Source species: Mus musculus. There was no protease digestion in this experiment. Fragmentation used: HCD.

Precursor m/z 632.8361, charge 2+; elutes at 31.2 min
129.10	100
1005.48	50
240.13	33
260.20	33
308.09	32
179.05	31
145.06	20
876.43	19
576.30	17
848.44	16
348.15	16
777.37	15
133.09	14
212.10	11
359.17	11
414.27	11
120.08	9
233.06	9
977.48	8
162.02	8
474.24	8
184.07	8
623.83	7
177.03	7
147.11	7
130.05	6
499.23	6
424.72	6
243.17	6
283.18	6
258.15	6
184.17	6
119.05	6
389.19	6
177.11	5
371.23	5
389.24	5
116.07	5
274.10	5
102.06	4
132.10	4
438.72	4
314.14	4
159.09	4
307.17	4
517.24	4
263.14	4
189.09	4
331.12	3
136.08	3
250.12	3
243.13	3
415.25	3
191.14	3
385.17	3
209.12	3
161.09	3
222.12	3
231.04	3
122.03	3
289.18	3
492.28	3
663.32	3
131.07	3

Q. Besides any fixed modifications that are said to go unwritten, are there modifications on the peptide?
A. No, there is none to report.

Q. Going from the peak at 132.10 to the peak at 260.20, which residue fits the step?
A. The spacing of 128.10 matches lysine (K), whose residue mass is 128.09.

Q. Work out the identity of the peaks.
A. 132.10 -> y1; 260.20 -> y2; 389.24 -> y3; 189.09 -> b2; 663.32 -> b6; 777.37 -> b7; 389.19 -> b7^2; 876.43 -> b8; 438.72 -> b8^2; 1005.48 -> b9; 243.17 -> y2-NH3; 371.23 -> y3-H2O; 499.23 -> b5-NH3; 250.12 -> b5-NH3^2; 161.09 -> a2; 848.44 -> a8; 977.48 -> a9; 623.83 -> parent-H2O^2; 102.06 -> imm. E; 120.08 -> imm. F

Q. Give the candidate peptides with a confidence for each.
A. {"STGRNFNVEKI": 0.99}

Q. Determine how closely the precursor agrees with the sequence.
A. Calculated m/z: 632.8359; error: +0.4 ppm.

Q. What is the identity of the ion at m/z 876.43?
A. The peak at m/z 876.43 comes from b8, that is, the first 8 residues (STGRNFNV), charge 1+.

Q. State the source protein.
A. Major urinary protein 11 (Mup11, P04938), residues 24 to 34; number of other genes with the same peptide: 13.